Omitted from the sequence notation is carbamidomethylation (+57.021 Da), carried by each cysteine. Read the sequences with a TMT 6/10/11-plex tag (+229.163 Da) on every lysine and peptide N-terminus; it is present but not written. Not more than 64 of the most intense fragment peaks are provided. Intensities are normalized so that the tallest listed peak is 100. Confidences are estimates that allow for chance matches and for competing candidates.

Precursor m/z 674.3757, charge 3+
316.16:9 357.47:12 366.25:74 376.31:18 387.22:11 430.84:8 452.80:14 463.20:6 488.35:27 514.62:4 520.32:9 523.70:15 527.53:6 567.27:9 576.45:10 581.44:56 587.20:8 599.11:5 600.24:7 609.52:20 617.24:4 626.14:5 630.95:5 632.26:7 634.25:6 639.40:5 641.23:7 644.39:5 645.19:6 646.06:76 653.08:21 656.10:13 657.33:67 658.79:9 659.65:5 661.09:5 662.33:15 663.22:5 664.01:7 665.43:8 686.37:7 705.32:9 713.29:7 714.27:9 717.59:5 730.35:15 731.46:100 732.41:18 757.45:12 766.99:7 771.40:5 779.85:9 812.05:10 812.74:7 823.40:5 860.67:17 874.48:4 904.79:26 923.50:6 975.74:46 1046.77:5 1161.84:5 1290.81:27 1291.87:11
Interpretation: ETIIAFAWEPNGSK
Match confidence: near certain
PTMs: only the fixed ones; Theoretical neutral mass: 2020.1035 Da; Mass error: +0.9 ppm; Intensity explained: 57%; Source protein: Eukaryotic translation initiation factor 3 subunit B (EIF3B, P55884); Organism: Homo sapiens; Order taken from the database: E1-A5, P10-N11
Peak labels: 366.25 [y(5)²⁺]; 376.31 [y(1)]; 430.84 [y(6)²⁺]; 488.35 [b(7)²⁺]; 520.32 [y(3)]; 523.70 [y(7)²⁺]; 581.44 [b(8)²⁺]; 646.06 [b(9)²⁺]; 731.46 [y(5)]; 732.41 [y(5)+i]; 757.45 [b(5)]; 779.85 [b(12)²⁺]; 860.67 [y(6)]; 904.79 [b(6)]; 975.74 [b(7)]; 1046.77 [y(7)]; 1161.84 [b(8)]; 1290.81 [b(9)]; 1291.87 [b(9)+i]

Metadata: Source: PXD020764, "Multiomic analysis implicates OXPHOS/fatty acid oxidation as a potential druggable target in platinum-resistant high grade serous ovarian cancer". Source species: Homo sapiens. Cleaved with trypsin. Note that the data were acquired on Orbitrap Fusion with CID fragmentation. MS2 resolution: low (0.5 m/z tolerance).